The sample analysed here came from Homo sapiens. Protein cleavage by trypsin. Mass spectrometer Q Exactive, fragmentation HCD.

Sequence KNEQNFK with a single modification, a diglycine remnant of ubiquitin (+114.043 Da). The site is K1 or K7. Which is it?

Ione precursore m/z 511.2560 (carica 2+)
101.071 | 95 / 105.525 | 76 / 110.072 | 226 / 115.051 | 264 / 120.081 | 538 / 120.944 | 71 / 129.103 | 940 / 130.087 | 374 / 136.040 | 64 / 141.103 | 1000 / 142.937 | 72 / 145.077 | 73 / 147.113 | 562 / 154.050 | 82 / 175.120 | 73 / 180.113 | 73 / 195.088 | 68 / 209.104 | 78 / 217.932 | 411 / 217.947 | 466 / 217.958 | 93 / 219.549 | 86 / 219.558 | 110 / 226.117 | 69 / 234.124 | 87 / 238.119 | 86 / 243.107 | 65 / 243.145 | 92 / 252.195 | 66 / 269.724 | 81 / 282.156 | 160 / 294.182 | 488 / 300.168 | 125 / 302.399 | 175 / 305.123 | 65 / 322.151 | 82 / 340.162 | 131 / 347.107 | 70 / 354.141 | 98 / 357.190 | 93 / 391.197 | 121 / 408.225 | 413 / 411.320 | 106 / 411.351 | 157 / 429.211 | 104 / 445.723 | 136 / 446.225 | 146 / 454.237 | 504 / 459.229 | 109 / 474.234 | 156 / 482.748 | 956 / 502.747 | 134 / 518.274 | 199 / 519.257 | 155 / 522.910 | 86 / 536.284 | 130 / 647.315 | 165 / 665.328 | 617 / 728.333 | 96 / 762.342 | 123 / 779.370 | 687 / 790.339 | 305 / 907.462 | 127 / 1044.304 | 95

y1 at 147.113, y2 at 294.182 and y5 at 665.328 can be explained by K1 but not by K7. The modification is placed on K1, which gives K(gg)NEQNFK.

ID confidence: almost certain, 99%
Interpreted peaks:
101.071	immonium Q
120.081	immonium F
129.103	y1-18
130.087	y1-17
147.113	y1
294.182	y2
340.162	b2-17
357.190	b2
391.197	y3-17
408.225	y3
502.747	p-17^2
518.274	y4-18
519.257	y4-17
536.284	y4
647.315	y5-18
665.328	y5
728.333	b5
762.342	y6-17
779.370	y6